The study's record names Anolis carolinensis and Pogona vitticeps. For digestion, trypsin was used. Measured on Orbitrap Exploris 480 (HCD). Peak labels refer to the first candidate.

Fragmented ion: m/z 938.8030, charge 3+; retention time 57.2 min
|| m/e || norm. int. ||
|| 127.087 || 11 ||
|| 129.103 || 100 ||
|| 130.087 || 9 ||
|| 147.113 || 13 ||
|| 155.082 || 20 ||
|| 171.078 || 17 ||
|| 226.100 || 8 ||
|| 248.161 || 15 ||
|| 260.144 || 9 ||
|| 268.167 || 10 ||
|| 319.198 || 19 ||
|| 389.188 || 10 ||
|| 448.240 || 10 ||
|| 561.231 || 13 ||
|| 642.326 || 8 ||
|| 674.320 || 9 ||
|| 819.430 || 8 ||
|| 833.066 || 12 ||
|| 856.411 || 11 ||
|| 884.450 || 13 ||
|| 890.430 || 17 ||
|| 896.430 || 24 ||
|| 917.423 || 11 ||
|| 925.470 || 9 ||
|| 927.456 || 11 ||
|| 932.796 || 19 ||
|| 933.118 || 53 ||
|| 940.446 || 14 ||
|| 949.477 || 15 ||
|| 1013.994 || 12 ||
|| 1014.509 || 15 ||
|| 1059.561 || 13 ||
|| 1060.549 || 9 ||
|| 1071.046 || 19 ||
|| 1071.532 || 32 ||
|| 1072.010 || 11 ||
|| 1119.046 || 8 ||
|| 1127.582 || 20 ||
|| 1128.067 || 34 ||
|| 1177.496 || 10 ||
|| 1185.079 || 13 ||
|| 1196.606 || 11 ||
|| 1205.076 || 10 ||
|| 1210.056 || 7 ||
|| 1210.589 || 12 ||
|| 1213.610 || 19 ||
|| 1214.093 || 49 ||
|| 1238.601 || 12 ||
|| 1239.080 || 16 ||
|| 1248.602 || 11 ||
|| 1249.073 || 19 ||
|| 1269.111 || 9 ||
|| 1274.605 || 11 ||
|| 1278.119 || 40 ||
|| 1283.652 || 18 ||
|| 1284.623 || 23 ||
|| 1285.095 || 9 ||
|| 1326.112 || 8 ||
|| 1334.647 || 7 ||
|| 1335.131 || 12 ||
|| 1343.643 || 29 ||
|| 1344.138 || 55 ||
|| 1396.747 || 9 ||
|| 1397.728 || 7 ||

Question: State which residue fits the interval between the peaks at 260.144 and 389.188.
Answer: The two peaks differ by 129.044; this matches glutamate (E), residue mass 129.043.

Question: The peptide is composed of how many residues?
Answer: Residue count: 25.

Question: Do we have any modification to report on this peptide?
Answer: Negative.

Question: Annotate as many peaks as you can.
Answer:
129.103  y1-H2O
130.087  y1-NH3
147.113  y1
248.161  y2
260.144  b2
319.198  y3
389.188  b3
448.240  y4
561.231  b5
642.326  y12^2
674.320  b6
819.430  y15^2
932.796  parent-H2O^3
933.118  parent-NH3^3
949.477  y17^2
1013.994  y18^2
1059.561  y10
1119.046  y20-NH3^2
1127.582  y20^2
1177.496  b10
1185.079  y21^2
1196.606  y11
1205.076  y22-NH3^2
1213.610  y22^2
1248.602  b22^2
1269.111  y23-H2O^2
1278.119  y23^2
1283.652  y12
1326.112  b24-NH3^2
1334.647  b24^2
1335.131  y24-NH3^2
1343.643  y24^2
1344.138  y24^2 13C
1396.747  y13

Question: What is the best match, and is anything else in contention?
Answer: KMEGDLNEMEIQLSHANRQAAEATK (prob. 90%)

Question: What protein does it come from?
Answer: Myosin-4-like (LOC110075058, A0ABM5FMB9, Pogona vitticeps), residues 1618 to 1642.